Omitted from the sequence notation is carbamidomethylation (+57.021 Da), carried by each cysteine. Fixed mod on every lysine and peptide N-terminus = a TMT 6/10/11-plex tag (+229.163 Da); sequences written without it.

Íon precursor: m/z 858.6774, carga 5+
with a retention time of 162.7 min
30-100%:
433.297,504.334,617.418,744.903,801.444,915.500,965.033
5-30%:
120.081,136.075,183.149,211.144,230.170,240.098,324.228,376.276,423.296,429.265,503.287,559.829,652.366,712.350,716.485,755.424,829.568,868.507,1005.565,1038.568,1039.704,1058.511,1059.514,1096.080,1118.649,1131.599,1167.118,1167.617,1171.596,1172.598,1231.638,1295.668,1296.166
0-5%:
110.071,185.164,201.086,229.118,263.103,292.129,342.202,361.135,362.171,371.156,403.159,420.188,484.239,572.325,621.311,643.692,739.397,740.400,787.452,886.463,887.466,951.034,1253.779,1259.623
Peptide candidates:
  QAPQTIHLPSGEILDVFDAAEQYQQAGLPLIVLAGK (confidence 99%)
Modified residues: only the fixed ones
Chemical formula: C190[13C]8H316N46[15N]2O57
Calculated monoisotopic mass: 4288.3513 Da
Error: -0.2 ppm
Protein's organism: Felis catus
Observed mass: 4288.351 Da
Residues the ladder does not order: Q1-A2, P3-T5, P9-E12, L14-D15, Y23-L28, P29-L30
Marked peaks:
376.276: y1 +K
433.297: y2 +G
504.334: y3 +A
617.418: y4 +L
716.485: y5 +V
829.568: y6 +I
1039.704: y8 +PL
429.265: b2 +QA
755.424: b5 +PQT
868.507: b6 +I
1005.565: b7 +H
503.287: b7²⁺
1118.649: b8 +L
559.829: b8²⁺
744.903: b12²⁺
801.444: b13²⁺ +I
915.500: b15²⁺ +LD
965.033: b16²⁺ +V
1038.568: b17²⁺ +F
1096.080: b18²⁺ +D
1131.599: b19²⁺ +A
1167.118: b20²⁺ +A
1231.638: b21²⁺ +E
1295.668: b22²⁺ +Q
183.149: internal-LP-CO
201.086: internal-AE
211.144: internal-LP
229.118: internal-LD
263.103: internal-FD
292.129: internal-QY
324.228: internal-LPL
342.202: internal-ILD
362.171: internal-DVF
371.156: internal-PSGE
420.188: internal-QYQ
423.296: internal-PLIV
484.239: internal-PSGEI
110.071: immonium H
120.081: immonium F
136.075: immonium Y
230.170: cleaved tag
1167.617: b20²⁺ 13C
1296.166: b22²⁺ 13C

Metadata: The sample comes from Felis catus. Sample details: material: kidney medulla. The proteins underwent trypsin digestion. The mass spectrometer was Orbitrap Fusion Lumos.